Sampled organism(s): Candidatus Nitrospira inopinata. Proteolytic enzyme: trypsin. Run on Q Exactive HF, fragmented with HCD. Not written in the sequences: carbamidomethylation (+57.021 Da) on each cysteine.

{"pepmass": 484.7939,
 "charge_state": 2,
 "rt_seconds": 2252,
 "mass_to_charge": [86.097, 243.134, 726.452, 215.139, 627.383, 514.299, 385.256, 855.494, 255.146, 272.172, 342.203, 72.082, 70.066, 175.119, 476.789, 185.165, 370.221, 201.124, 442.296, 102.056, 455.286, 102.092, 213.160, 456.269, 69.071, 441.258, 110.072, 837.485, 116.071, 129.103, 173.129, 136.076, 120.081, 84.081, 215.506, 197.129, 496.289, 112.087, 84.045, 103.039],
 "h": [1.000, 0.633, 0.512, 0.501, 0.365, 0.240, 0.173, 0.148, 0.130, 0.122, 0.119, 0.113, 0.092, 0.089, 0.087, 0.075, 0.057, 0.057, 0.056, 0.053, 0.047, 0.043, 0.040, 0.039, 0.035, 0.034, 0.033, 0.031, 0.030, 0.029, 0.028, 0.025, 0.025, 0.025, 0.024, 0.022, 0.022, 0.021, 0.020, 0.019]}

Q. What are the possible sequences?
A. IEVLEIPR
Assignment confidence: 99%

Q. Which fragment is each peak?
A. immonium P (70.07); immonium V (72.08); immonium E-H2O (84.05); immonium L/I (86.10); immonium E (102.06); immonium R-NH3 (112.09); y1 (175.12); internal VL-CO (185.17); internal VL (213.16); a2 (215.14); b2 (243.13); y2-NH3 (255.15); y2 (272.17); b3 (342.20); y3 (385.26); b4 (455.29); y4-H2O (496.29); y4 (514.30); y5 (627.38); y6 (726.45); y7-H2O (837.49); y7 (855.49)

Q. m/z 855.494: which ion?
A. m/z 855.494: y7, the last 7 residues (EVLEIPR), charge 1+.

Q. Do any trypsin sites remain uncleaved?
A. No.

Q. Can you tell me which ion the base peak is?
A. mz=86.097; ion=immonium L/I; description=the immonium ion of leucine or isoleucine

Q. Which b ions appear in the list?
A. b2, b3 and b4.